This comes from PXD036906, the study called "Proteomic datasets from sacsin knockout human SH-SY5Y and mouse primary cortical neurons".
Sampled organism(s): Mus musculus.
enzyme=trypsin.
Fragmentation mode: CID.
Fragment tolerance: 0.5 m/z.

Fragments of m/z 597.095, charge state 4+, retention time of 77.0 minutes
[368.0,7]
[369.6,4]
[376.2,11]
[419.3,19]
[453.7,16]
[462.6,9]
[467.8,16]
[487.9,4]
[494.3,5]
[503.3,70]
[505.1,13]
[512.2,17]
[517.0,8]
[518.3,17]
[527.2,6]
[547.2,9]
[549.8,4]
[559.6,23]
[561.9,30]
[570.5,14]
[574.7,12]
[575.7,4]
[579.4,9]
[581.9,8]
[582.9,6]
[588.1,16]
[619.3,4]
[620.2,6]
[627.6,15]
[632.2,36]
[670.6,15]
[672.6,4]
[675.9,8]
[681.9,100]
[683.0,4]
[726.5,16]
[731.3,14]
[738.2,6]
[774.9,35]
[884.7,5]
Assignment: [+229.1629]-VPTPNVSVVDLTC[+57.0215]RLEK[+229.1629]
P(correct): 99%
Other contenders: nothing close
Modifications: a TMT 6/10/11-plex tag on the N-terminus, carbamidomethylation on C13 and a TMT 6/10/11-plex tag on K17 | Chemical formula: C99[13C]8H183N25[15N]2O31S | Calculated monoisotopic mass: 2384.3503 Da | Matched intensity: 69% | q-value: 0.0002 | Order not fixed by the main ion series: V1-T3, C13-R14
Fragment ions:
ion	m/z
y1	376.2
y5^2	467.8
b8-H2O^2	503.3
y2	505.1
b8^2	512.2
y6^2	518.3
b3	527.2
b9^2	561.9
y7^2	574.7
y13^3	588.1
b10^2	619.3
y8^2	632.2
b11^2	675.9
y9^2	681.9
b12^2	726.5
y10^2	731.3
b5	738.2
y11^2	774.9
b14^2	884.7